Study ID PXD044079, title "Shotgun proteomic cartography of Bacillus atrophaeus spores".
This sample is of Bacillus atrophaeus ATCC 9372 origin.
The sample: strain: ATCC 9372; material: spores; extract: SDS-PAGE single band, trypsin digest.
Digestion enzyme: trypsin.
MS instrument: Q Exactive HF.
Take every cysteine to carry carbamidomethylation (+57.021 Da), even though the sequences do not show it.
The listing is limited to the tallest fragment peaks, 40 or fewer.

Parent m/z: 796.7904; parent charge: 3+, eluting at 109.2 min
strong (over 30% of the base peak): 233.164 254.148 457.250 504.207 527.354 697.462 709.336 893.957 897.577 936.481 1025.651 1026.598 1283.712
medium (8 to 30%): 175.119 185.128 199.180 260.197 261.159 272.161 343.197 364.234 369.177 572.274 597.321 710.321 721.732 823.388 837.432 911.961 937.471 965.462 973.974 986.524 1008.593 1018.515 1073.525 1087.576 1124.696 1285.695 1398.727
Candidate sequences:
  IIHTQDDLKEAVQSLGLPAVLK | 0.90
Calculated mass: 2387.3424 Da; Matched intensity: 30%; Cleavages seen: 10 of 21; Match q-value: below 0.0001; Protein: N5-carboxyaminoimidazole ribonucleotide synthase (purK, A0ABM5LTJ5); Measured neutral mass: 2387.349 Da
Fragment assignments: y2 +LK = 260.197, y5 +PAV = 527.354, y7 +GL = 697.462, y9 +SL = 897.577, y10 +Q = 1025.651, y11 +V = 1124.696, b3 +IIH = 364.234, b7 = 823.388, b8 +L = 936.481, b10^2 +KE = 597.321, y10-NH3 = 1008.593, b15-H2O^2 = 837.432, a2 = 199.180